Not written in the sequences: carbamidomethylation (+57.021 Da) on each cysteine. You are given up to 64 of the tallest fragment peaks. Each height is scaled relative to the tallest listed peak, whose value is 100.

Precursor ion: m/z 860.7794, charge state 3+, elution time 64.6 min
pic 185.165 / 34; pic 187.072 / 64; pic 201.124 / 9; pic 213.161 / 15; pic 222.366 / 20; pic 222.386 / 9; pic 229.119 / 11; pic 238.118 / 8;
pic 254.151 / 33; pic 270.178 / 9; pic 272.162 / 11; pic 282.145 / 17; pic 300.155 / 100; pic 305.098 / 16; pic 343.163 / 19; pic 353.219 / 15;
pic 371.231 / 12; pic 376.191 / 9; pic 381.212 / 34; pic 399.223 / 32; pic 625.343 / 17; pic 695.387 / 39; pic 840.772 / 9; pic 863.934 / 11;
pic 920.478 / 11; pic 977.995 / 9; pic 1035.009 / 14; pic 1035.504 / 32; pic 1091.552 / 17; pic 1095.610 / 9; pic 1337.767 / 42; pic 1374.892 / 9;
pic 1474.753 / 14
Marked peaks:
- 300.16: b3
- 187.07: b2
- 695.39: y5
- 381.21: b4-H2O
- 185.17: int IV-CO
- 399.22: b4
- 1035.50: y17 2+ 13C
- 343.16: int LND
- 625.34: y10 2+
- 1091.55: y18 2+
- 282.15: b3-H2O
- 213.16: int IV
- 1035.01: y17 2+
- 371.23: a4
- 272.16: a3
- 920.48: y15 2+
- 229.12: int DI
- 863.93: y14 2+
- 978.00: y16 2+
- 270.18: int GIV
- 201.12: int DI-CO
Best hit: EGIVLNDITFNDQGNVRPIFYR [high]
PTMs: none | Molecular formula: C116H178N32O35 | Monoisotopic mass: 2579.3132 Da | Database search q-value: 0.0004 | Source protein: Amine oxidase (SMACR_00731, A0A8S9A3S4) | Location: 259-280 | Species: Sordaria macrospora | Residues whose order the peaks leave open: E1-G2, T9-D12, Q13-R17, P18-R22

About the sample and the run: Origin (species): Sordaria macrospora. The sample: genotype: wild type; medium: SWG medium. For digestion, trypsin was used. Instrument used: Q Exactive HF. Fragmentation used: HCD.